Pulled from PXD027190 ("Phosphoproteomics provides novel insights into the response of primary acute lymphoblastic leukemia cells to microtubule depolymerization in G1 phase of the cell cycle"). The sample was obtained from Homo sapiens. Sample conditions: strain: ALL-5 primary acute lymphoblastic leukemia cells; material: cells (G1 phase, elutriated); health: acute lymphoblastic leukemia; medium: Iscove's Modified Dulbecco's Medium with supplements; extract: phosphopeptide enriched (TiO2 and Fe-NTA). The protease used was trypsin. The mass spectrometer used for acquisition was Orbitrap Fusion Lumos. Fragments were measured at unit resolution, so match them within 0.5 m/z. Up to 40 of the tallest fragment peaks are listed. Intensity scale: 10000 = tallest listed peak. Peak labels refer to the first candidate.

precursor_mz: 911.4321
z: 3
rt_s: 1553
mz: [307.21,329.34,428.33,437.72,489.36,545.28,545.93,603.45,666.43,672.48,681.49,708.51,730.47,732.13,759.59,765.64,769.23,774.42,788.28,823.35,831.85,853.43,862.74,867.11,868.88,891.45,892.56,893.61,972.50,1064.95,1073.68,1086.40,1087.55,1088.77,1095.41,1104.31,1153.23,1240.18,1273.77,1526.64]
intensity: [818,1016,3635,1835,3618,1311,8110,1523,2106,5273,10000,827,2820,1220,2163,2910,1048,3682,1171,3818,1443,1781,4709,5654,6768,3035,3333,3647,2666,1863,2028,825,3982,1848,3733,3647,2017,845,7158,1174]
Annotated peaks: [(489.36, "y2"), (437.72, "y5^2+"), (545.93, "y7^2+"), (603.45, "y8^2+"), (730.47, "y10^2+"), (788.28, "y11^2+"), (823.35, "y12^2+"), (1153.23, "y18^2+"), (769.23, "y18^3+"), (329.34, "b1"), (428.33, "b2"), (972.50, "b7"), (1087.55, "b8"), (1273.77, "b10"), (1064.95, "b17^2+"), (774.42, "y12-98^2+"), (831.85, "y13-98^2+"), (1073.68, "b18-98^2+"), (1104.31, "y17^2+ or y18-98^2+")]
First choice: (tmt)-VVPGQFDDADSS(ph)DSENRDLK(tmt) - possible, 55%; (tmt)-VVPGQFDDADS(ph)SDSENRDLK(tmt) - possible, 40%
The fragments leave the site open.
Protein match: Serine/threonine-protein kinase RIO1 (RIOK1, Q9BRS2)
Residues: 11-30
Species: Homo sapiens